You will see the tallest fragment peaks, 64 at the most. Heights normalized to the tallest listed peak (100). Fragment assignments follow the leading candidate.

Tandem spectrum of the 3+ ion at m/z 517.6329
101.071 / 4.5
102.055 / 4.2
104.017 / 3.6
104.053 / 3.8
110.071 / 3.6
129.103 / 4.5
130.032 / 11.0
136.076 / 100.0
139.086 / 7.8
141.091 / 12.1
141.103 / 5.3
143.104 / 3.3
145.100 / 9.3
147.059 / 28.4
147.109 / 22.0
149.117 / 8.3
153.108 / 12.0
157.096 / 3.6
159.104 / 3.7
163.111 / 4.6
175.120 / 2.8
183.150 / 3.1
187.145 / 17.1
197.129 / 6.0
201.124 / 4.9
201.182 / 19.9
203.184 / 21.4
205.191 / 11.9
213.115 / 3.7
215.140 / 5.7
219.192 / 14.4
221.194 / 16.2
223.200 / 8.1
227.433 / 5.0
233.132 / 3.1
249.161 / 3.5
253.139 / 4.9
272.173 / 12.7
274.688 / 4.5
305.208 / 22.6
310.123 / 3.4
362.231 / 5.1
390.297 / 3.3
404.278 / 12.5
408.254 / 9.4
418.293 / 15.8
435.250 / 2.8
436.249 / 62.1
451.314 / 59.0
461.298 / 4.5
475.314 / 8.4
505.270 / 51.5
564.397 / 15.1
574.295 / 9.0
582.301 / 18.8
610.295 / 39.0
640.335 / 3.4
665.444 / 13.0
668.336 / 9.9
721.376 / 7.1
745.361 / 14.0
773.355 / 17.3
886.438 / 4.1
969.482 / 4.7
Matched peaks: 104.05 (imm(M)); 136.08 (imm(Y)); 305.21 (cleaved tag); 408.25 (a1); 436.25 (b1); 451.31 (y1); 564.40 (y2); 582.30 (a2); 610.30 (b2); 665.44 (y3); 745.36 (a3); 773.36 (b3); 886.44 (b4); 969.48 (b5-H2O)
Leading candidate: [+304.2054]-MC[+71.0371]YLTIK[+304.2054]
Confidence: 0.90
Precursor error: -3.4 ppm | Matched intensity: 46% | Bonds covered: 6 of 6 | Neutral mass: 1549.877 Da

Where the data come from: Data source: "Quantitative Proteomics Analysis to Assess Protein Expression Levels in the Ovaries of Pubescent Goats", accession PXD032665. Species sampled: Capra hircus. Conditions of this sample: strain: Anhui white goat; material: ovary; itraq mix: prepubertal and pubertal ovaries. Peptides were produced with trypsin as the protease. Instrument: Q Exactive HF.